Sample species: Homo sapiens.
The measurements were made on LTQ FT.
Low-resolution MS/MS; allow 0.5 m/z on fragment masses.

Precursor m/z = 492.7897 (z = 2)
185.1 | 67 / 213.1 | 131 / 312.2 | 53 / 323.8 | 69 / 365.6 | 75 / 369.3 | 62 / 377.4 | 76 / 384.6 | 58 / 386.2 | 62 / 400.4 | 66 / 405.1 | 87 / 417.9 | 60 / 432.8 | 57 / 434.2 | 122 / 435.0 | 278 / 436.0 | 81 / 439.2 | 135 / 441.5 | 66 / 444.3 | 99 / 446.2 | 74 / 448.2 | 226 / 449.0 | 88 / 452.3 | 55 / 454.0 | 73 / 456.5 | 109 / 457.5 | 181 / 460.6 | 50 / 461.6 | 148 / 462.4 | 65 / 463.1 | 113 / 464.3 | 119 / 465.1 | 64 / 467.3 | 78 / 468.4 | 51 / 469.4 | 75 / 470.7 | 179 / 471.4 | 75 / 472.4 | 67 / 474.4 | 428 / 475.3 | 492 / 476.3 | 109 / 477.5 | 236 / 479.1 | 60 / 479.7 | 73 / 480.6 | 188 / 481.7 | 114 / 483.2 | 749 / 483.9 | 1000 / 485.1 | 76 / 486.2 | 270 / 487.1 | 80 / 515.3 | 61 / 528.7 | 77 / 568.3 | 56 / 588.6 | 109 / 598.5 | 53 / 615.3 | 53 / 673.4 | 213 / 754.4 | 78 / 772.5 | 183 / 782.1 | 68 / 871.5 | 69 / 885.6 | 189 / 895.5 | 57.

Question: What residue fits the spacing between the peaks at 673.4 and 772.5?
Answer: With a residue mass of 99.1, valine (V) matches the gap of 99.1.

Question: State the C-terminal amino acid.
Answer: Lysine, symbol K.

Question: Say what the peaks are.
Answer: y4 at 463.1; y6 +PL at 673.4; y7 +V at 772.5; y8 +P[Oxidation] at 885.6; b2 +VP[Oxidation] at 213.1; b3 +V at 312.2; y4-17 at 446.2; y7-18 at 754.4; a2 at 185.1; precursor-18^2+ at 483.9

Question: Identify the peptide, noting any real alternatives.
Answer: VP[Oxidation]VPLNTTK, 98%

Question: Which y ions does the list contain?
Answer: y4, y6, y7 and y8.

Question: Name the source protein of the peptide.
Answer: Zinc fingers and homeoboxes protein 2 (ZHX2, Q9Y6X8), residues 258 to 266.